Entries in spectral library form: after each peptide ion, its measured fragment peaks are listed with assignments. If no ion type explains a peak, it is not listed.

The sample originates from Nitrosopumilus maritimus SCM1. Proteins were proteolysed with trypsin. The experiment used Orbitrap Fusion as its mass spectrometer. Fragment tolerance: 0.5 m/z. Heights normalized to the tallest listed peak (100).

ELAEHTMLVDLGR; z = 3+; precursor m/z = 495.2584
175.18 17 y1
215.20 32 a2
232.23 15 y2
345.34 79 y3
460.38 100 y4
461.33 21 y4 13C
521.38 9 y9²⁺
559.41 43 y5
560.37 15 y5 13C
621.36 13 y11²⁺
663.39 35 b6-H2O
664.36 14 b6-H2O 13C
672.47 24 y6
673.42 9 y6 13C
794.41 34 b7-H2O
795.40 18 b7-H2O 13C
803.49 12 y7
904.56 10 y8
Reliability: 0.99

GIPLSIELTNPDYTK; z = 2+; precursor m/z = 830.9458
136.10 68 imm(Y)
143.09 31 a2
147.13 31 y1
268.21 47 b3
393.28 47 y3-H2O
411.27 51 y3
623.31 95 y5
737.45 100 y6
745.90 44 y13²⁺
838.49 76 y7
933.57 50 y8-H2O
951.54 52 y8
1080.59 74 y9
1193.64 39 y10
1280.71 85 y11
Reliability: 0.99

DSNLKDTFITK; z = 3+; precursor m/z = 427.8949
120.10 100 imm(F)
129.13 64 y1-H2O
147.11 56 y1
175.14 83 a2
185.13 16 b2-H2O
203.13 17 b2
248.21 57 y2
361.29 21 y3
413.20 14 b4-NH3
508.31 16 y4
609.40 12 y5
724.43 21 y6
852.58 15 y7
Reliability: 0.99

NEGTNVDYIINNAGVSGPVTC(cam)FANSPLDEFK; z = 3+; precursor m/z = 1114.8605
244.11 74 b2
294.13 30 y2
538.27 29 y4
598.30 30 b6-NH3
615.34 35 b6
710.32 24 b13²⁺
730.38 34 b7
748.36 85 y6
812.93 43 y14²⁺
835.42 78 y7
836.50 42 y7 13C
841.39 40 y15²⁺
893.40 34 b8
949.49 100 y8
950.48 29 y8 13C
1006.45 52 b9
1007.47 32 b9 13C
1020.58 79 y9
1021.49 58 y9 13C
1102.56 40 b10-NH3
1103.55 27 b10-NH3 13C
1119.55 38 b10
1120.57 26 b10 13C
1167.59 89 y10
1168.59 57 y10 13C
1327.62 62 y11
1428.67 81 y12
1429.72 82 y12 13C
1458.68 24 b14-NH3
1624.80 41 y14
1625.88 31 y14 13C
1768.91 29 y16
1769.88 33 y16 13C
Reliability: 0.99

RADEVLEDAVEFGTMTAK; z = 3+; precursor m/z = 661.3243
147.15 16 y1
201.16 14 y2-NH3
218.11 8 y2
319.26 18 y3
407.24 11 b7²⁺
450.25 10 y4
464.75 19 b8²⁺
472.27 13 b4
500.32 13 b9²⁺
551.32 11 y5
571.31 54 b5
572.31 16 b5 13C
591.30 9 y6-NH3
608.38 58 y6
609.32 18 y6 13C
656.41 9 a6
684.40 57 b6
685.42 21 b6 13C
737.37 9 y7-H2O
755.46 75 y7
756.43 32 y7 13C
813.42 17 b7
866.48 16 y8-H2O
867.53 11 y8-H2O 13C
884.51 70 y8
885.47 48 y8 13C
928.46 61 b8
929.51 31 b8 13C
983.54 25 y9
984.50 11 y9 13C
999.56 100 b9
1000.51 49 b9 13C
1054.61 9 y10
1098.57 21 b10
1099.63 9 b10 13C
1169.59 10 y11
1227.64 22 b11
1228.66 13 b11 13C
Reliability: 0.99